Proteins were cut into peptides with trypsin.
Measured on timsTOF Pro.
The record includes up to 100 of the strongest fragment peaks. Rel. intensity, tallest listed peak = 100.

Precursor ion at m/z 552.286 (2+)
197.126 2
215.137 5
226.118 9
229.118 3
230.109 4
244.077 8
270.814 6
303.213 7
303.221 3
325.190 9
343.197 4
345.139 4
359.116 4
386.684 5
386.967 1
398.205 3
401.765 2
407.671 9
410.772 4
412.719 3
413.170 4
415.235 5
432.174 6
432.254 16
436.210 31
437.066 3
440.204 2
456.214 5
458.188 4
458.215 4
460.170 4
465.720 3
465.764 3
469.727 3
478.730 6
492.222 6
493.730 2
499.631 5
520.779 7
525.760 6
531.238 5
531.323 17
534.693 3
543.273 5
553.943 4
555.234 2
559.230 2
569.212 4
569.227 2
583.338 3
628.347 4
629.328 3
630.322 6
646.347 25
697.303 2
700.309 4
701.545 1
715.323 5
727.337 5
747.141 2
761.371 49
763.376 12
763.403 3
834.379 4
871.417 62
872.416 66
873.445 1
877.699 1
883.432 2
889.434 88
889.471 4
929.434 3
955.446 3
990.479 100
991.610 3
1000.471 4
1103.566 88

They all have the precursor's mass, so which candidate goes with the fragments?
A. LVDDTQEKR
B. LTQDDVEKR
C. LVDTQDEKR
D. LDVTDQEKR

The peptide is LTQDDVEKR (B).

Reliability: very high
Annotated peaks: b2-H2O (197.13), b2 (215.14), int. VE (229.12), y2 (303.21), b3-H2O (325.19), b3 (343.20), int. TQD (345.14), int. QDD (359.12), y3-NH3 (415.24), y3 (432.25), y7-H2O++ (436.21), b4-H2O (440.20), int. QDDV (458.19), b4 (458.22), y4 (531.32), p-H2O++ (543.27), b5-H2O (555.23), y5-H2O (628.35), y5-NH3 (629.33), y5 (646.35), y6 (761.37), y7-H2O (871.42), y7-NH3 (872.42), y7 (889.43), b8 (929.43), y8 (990.48), p (1103.57)